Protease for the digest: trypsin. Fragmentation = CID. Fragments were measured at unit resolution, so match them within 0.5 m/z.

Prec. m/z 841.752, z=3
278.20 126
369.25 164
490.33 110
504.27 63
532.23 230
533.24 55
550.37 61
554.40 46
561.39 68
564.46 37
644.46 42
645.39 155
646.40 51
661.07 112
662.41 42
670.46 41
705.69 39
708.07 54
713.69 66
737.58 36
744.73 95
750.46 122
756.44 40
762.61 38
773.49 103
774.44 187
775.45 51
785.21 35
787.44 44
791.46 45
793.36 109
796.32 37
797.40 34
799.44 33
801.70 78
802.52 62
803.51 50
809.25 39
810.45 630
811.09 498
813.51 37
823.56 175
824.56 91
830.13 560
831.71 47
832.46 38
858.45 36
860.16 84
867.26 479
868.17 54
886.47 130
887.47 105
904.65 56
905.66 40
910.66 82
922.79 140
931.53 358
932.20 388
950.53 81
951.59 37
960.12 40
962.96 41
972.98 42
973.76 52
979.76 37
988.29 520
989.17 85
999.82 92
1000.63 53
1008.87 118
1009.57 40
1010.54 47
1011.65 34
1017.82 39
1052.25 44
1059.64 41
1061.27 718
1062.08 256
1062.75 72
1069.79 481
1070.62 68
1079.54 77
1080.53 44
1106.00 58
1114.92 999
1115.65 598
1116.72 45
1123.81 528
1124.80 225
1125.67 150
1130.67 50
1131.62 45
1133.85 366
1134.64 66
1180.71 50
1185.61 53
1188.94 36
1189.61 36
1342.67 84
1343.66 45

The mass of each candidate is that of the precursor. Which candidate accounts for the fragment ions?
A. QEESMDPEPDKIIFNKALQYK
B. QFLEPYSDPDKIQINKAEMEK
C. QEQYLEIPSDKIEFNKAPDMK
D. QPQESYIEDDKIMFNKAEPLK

Candidate C. Looking at matched b and y ions, we get 10 for A, 5 for B, 20 for C and 3 for D.

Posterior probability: 0.99
Ions assigned: y14^2+ (810.45) | b19^2+ (1123.81) | y17^2+ (988.29) | y18^2+ (1069.79) | y15^2+ (867.26) | y19^2+ (1133.85) | y16^2+ (931.53) | b4-NH3 (532.23) | b6-NH3 (774.44) | b3-NH3 (369.25) | b5-NH3 (645.39) | b7-H2O (886.47) | y2 (278.20) | b17-H2O^2+ or b17-NH3^2+ (1008.87) | y11^2+ (661.07) | y4 (490.33) | b20^3+ or y20-H2O^3+ (793.36) | b6-H2O (773.49) | y8 (950.53) | y9 (1079.54) | y5 (561.39) | b4-NH3 iso1 (533.24) | b6-NH3 iso1 (775.45) | b5-NH3 iso1 (646.40) | b6 (791.46) | y9 iso1 (1080.53) | b5 (662.41) | y8 iso1 (951.59)